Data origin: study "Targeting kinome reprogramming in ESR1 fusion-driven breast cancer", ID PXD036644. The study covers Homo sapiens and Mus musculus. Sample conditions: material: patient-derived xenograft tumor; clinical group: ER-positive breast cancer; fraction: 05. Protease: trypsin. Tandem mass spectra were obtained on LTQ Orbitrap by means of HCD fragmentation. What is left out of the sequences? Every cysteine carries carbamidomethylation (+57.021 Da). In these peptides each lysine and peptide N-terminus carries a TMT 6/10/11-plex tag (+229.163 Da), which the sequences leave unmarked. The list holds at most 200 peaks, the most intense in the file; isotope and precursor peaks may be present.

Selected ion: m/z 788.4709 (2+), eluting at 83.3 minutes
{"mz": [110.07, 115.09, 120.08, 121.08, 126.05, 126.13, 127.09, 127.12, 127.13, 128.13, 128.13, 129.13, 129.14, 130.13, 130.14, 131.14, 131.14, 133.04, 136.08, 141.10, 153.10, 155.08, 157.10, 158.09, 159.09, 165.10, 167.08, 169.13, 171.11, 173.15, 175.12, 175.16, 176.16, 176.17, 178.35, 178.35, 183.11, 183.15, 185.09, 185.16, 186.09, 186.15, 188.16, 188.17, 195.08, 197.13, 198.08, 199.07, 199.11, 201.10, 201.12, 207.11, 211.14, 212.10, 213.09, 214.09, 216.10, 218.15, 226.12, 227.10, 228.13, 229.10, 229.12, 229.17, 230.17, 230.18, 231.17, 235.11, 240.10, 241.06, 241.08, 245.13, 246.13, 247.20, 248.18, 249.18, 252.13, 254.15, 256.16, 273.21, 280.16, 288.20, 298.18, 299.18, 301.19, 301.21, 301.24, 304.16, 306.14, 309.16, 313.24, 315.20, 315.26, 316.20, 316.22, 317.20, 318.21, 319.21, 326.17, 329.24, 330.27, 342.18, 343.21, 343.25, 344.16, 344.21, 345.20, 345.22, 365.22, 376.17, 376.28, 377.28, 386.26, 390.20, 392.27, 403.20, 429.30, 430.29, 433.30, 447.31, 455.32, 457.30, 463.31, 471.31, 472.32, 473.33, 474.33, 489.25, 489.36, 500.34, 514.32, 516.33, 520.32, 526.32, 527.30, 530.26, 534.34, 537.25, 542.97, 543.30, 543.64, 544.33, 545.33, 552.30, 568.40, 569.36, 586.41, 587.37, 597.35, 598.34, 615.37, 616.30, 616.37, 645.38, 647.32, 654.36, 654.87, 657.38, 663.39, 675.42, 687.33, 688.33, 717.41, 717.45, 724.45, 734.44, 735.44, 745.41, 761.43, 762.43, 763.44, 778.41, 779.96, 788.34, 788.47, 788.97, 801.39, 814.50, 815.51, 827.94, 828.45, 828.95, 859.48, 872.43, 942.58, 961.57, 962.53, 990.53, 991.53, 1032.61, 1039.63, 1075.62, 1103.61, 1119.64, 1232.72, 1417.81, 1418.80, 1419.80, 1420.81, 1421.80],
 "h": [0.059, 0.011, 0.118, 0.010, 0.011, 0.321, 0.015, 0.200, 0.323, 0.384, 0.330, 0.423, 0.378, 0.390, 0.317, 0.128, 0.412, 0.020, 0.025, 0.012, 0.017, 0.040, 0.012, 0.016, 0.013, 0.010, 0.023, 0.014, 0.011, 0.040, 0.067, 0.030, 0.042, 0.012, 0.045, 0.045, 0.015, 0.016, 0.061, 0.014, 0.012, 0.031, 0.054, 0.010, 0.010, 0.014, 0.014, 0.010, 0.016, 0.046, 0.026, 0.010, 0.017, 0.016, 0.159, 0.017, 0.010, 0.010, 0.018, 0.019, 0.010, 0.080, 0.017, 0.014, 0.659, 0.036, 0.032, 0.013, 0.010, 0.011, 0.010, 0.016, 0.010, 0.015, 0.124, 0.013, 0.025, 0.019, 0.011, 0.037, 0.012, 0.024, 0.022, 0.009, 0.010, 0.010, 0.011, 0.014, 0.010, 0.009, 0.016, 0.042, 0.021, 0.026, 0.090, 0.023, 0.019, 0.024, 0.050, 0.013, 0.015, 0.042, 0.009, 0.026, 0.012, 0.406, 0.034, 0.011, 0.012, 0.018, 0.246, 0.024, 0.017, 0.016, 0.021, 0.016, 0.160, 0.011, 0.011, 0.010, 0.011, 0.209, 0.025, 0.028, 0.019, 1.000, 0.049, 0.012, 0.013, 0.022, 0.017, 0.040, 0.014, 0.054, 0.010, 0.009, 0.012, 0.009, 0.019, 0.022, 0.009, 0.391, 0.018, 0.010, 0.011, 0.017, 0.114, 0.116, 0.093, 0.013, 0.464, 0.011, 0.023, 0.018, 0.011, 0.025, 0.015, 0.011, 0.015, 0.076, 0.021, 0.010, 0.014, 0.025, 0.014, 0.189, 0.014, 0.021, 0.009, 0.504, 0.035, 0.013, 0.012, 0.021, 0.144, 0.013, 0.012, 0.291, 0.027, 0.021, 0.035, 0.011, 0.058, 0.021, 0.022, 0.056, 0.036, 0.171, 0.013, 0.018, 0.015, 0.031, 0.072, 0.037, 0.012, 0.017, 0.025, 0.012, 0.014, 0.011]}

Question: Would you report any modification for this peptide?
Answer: No, none.

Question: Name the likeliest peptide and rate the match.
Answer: NISAFPMLPK, 0.99

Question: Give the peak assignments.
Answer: immonium F 120.08; immonium F isotope 121.08; reporter 126.13; reporter 127.12; reporter 127.13; reporter 128.13; reporter 128.13; reporter 129.13; reporter 129.14; reporter 130.13; reporter 130.14; reporter 131.14; reporter 131.14; int IS-H2O 183.11; int LP-CO 183.15; int PM-CO 201.10; int IS 201.12; int LP 211.14; int PM 229.10; cleaved tag 230.17; cleaved tag isotope 231.17; int FP 245.13; int SAF 306.14; a1 316.22; int PML 342.18; b1 344.21; b1 isotope 345.22; int FPM 376.17; y1 376.28; y1 isotope 377.28; int SAFP 403.20; a2 429.30; y2-H2O 455.32; b2 457.30; y2 473.33; y2 isotope 474.33; int FPML 489.25; a3 516.33; b3-H2O 526.32; b3-NH3 527.30; b3 544.33; b3 isotope 545.33; y3-H2O 568.40; y3 586.41; a4 587.37; b4-H2O 597.35; b4-NH3 598.34; b4 615.37; b4 isotope 616.37; y4 717.45; a5 734.44; a5 isotope 735.44; b5-NH3 745.41; b5 762.43; b5 isotope 763.44; precursor-NH3++ 779.96; precursor++ 788.47; precursor++ isotope 788.97; y5 814.50; y5 isotope 815.51; b6 859.48; y6 961.57; a7 962.53; b7 990.53; b7 isotope 991.53; y7 1032.61; a8 1075.62; b8 1103.61; y8 1119.64; y9 1232.72